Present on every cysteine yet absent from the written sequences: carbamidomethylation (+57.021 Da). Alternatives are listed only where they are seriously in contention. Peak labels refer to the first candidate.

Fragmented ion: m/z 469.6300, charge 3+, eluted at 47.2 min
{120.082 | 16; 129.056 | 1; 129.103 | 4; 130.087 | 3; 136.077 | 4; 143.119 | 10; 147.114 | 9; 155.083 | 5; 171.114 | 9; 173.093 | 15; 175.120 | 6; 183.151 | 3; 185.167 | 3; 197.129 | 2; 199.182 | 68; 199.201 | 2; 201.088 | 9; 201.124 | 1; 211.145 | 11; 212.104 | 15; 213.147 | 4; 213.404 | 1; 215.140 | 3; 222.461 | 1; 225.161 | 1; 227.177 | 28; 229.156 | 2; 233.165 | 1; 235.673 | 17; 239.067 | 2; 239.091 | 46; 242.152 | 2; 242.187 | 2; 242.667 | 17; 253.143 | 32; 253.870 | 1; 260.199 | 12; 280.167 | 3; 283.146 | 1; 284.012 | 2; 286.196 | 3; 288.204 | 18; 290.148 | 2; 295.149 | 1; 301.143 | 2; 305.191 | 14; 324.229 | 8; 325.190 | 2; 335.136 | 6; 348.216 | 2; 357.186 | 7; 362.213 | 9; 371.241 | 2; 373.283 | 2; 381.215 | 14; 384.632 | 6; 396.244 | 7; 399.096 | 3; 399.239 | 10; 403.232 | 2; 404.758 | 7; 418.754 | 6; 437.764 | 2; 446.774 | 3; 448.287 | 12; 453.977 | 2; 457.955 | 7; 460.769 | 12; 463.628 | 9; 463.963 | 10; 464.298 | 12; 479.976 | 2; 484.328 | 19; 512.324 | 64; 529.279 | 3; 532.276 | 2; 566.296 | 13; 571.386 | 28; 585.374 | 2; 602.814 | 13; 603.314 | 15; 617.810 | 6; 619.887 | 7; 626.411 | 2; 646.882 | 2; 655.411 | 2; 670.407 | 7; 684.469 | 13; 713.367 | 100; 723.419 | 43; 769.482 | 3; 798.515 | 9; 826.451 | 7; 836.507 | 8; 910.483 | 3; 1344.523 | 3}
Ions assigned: y1 +K = 147.114, y2 +I = 260.199, y3 +L = 373.283, y4^2 +P = 235.673, y5 +T = 571.386, y5^2 = 286.196, y6 +L = 684.469, y7 +N = 798.515, y8^2 +P = 448.287, b3 +LRE = 399.239, b4 +I = 512.324, b5^2 +P = 305.191, b6 +N = 723.419, b6^2 = 362.213, b7 +L = 836.507, b7^2 = 418.754, y1-18 = 129.103, y1-17 = 130.087, y2-18 = 242.187, b8-17^2 = 460.769, a3 = 371.241, a4 = 484.328, precursor-18^3 = 463.628, internal PLI = 324.229, internal IPN = 325.190, precursor-18^3 13C = 463.963, precursor-18^3 13C2 = 464.298
Ranked matches:
1. LREIPNLTPLIK, 0.90
Formula: C65H115N17O17
Calculated mass: 1405.8657 Da
Error: +1.8 ppm
Intensity explained: 36%
Backbone bonds with an ion: 9 of 11
Source protein: Leucine-rich repeat-containing protein 4C (LRRC4C, Q9HCJ2)
Protein positions: 209-220
Neutral mass: 1405.868 Da

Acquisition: Source species: Homo sapiens. The fragmentation method was HCD.